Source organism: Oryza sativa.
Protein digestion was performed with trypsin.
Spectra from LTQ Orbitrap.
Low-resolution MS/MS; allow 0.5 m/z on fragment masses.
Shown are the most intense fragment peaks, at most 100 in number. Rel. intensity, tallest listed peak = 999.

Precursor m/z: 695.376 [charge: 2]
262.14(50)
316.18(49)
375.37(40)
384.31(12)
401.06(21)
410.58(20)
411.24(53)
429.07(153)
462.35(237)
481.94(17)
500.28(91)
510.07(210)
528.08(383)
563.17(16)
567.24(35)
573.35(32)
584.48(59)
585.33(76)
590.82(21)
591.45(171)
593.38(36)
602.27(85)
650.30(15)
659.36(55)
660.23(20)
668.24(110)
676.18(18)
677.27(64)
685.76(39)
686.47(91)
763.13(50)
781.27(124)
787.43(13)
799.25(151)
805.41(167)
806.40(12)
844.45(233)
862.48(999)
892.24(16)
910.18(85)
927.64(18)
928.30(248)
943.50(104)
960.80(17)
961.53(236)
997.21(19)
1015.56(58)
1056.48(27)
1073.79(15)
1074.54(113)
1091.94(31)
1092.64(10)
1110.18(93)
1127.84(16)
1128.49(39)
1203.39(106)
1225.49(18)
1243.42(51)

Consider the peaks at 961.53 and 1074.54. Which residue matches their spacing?
A difference of 113.01 is observed; it matches leucine or isoleucine (L/I), residue mass 113.08.

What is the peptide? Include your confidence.
SVELVGTLESIDK
Conf.: confident, 99%

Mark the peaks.
262.14: y2
375.37: y3
462.35: y4
591.45: y5
805.41: y7
862.48: y8
961.53: y9
1074.54: y10
1203.39: y11
602.27: y11(2+)
316.18: b3
429.07: b4
528.08: b5
585.33: b6
799.25: b8
928.30: b9
1015.56: b10
1128.49: b11
573.35: y5-H2O
844.45: y8-H2O
943.50: y9-H2O
1056.48: y10-H2O
593.38: y11-H2O(2+)
411.24: b4-H2O
567.24: b6-H2O
668.24: b7-H2O
781.27: b8-H2O
401.06: a4
500.28: a5
806.40: y7 13C